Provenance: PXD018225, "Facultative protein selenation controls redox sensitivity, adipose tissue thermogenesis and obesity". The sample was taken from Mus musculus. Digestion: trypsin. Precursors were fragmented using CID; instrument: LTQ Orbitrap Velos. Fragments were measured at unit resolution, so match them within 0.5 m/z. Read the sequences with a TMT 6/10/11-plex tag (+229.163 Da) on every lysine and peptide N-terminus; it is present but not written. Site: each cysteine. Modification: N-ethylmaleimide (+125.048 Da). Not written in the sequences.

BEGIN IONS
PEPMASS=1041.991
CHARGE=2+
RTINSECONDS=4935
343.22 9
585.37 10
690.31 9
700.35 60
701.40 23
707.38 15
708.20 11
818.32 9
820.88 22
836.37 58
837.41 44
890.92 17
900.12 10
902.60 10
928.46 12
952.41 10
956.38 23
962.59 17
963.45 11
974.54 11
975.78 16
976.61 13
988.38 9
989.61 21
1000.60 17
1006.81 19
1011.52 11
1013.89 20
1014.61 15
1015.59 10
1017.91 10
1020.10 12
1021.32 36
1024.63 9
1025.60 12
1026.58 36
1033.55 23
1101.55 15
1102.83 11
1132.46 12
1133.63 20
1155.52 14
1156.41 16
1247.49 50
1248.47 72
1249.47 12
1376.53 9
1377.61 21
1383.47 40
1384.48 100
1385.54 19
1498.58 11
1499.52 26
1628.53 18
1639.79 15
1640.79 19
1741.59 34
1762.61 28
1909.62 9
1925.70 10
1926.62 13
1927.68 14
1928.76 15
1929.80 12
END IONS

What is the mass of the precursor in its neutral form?
2081.967 Da, i.e. (m/z − 1.00728) × 2.

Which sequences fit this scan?
1. ILEDCGFDEQQEFR - 99%

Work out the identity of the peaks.
ion	m/z
y5	707.38
y6	836.37
y9	1155.52
y10	1383.47
y11	1498.58
b1	343.22
b3	585.37
b4	700.35
b5	928.46
b7	1132.46
b8	1247.49
b9	1376.53
y5-NH3	690.31
y6-H2O	818.32
b4 iso1	701.40